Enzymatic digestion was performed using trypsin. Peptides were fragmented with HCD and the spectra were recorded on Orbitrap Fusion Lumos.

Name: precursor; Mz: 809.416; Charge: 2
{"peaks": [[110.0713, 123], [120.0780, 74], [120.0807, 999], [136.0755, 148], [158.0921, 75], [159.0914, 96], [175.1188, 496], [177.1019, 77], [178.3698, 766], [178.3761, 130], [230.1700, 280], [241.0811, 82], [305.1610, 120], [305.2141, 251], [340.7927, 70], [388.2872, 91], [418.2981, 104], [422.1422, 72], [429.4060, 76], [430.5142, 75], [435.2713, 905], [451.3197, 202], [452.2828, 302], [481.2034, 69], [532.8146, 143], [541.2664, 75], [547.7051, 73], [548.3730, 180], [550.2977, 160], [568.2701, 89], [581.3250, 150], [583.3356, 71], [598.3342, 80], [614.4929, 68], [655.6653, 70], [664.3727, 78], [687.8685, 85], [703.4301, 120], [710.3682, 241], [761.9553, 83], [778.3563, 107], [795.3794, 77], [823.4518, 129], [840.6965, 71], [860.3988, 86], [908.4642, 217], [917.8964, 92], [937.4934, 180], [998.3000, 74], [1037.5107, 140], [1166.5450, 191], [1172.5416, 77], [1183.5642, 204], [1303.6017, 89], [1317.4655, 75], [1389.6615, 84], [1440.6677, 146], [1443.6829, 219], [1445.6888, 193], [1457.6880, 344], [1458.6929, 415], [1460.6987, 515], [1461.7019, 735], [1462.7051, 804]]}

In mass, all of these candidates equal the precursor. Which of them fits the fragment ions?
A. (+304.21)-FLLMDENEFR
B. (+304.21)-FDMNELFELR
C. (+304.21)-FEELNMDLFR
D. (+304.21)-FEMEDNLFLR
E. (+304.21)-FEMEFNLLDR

The answer is C, (+304.21)-FEELNMDLFR.

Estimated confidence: very strong
Peak assignments: 120.0807: imm F; 158.0921: y1-NH3+; 175.1188: y1+; 305.1610: y2-NH3+; 305.2141: whole tag; 435.2713: y3+; 452.2828: b1+; 550.2977: y4+; 581.3250: b2+; 710.3682: b3+; 778.3563: y6-NH3+; 795.3794: y6+; 823.4518: b4+; 908.4642: y7+; 937.4934: b5+; 1037.5107: y8+; 1166.5450: y9+; 1183.5642: b7+